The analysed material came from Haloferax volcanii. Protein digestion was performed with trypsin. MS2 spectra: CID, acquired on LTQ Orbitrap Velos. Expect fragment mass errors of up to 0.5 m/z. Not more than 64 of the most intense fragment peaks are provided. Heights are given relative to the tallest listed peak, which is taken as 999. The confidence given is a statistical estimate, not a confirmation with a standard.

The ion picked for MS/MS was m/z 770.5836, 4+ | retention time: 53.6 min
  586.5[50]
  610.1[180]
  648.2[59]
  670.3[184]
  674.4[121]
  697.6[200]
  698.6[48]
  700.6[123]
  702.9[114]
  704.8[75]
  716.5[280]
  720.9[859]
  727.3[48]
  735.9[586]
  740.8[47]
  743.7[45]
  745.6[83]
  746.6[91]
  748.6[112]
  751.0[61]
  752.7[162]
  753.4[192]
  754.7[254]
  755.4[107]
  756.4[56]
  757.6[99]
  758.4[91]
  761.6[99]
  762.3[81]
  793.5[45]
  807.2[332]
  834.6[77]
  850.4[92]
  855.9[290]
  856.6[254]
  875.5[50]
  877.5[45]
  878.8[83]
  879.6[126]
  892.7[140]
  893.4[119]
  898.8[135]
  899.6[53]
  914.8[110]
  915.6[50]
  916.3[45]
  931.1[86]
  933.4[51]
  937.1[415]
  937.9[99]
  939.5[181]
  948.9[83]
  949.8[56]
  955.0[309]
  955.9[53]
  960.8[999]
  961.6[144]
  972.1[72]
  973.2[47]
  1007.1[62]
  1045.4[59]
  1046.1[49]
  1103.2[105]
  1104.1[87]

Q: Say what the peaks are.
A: y19^3 (735.9) | y13^2 (793.5) | y21^3 (807.2) | y14^2 (850.4) | b8 (875.5) | y16^2 (914.8) | y24^3 (937.1) | b25^3 (955.0) | y25^3 (960.8) | y18^2 (1045.4) | y19^2 (1103.2)

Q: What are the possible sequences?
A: AEADQM(ox)NVDM(ox)DAGNWHFLRPADESEAK
Assignment confidence: 0.99

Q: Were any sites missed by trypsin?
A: Zero.

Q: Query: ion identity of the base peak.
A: The peak at m/z 960.8 is y25^3: the last 25 residues (ADQMNVDMDAGNWHFLRPADESEAK), charge 3+.

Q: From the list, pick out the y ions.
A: y13, y14, y16, y18, y19, y21, y24 and y25.

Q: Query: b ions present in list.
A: b8 and b25.